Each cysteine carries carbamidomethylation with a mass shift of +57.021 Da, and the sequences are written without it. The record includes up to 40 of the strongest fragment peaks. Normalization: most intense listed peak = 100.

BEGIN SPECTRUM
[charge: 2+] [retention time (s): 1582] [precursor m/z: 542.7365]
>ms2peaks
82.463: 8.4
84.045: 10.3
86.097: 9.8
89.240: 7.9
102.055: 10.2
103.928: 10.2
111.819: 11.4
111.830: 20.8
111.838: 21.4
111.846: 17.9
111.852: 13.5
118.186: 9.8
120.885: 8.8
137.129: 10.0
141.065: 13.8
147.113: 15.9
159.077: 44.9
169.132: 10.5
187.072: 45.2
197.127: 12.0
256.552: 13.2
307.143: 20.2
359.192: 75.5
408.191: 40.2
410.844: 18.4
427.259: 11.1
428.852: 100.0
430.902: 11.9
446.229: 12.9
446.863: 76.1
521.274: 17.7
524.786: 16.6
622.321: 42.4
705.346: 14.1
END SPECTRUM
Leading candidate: GEEM(ox)TLTCK (confident)
Modifications: oxidation on M4; Formula: C42H73N11O18S2; Theoretical neutral mass: 1083.4576 Da; Bond coverage: 6 of 8; From protein: Neural cell adhesion molecule 2 (Ncam2, O35136); Location: 225-233; Precursor neutral mass: 1083.458 Da
Ion assignments: 84.045: immonium E-H2O, 86.097: immonium L/I, 102.055: immonium E, 147.113: y1, 159.077: a2, 187.072: b2, 307.143: y2, 408.191: y3, 521.274: y4, 622.321: y5

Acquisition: The biological material was derived from Mus musculus. Sample details: medium: heavy lysine (13C6-lysine) diet. Protease: trypsin. Spectra from Q Exactive, fragmentation method HCD.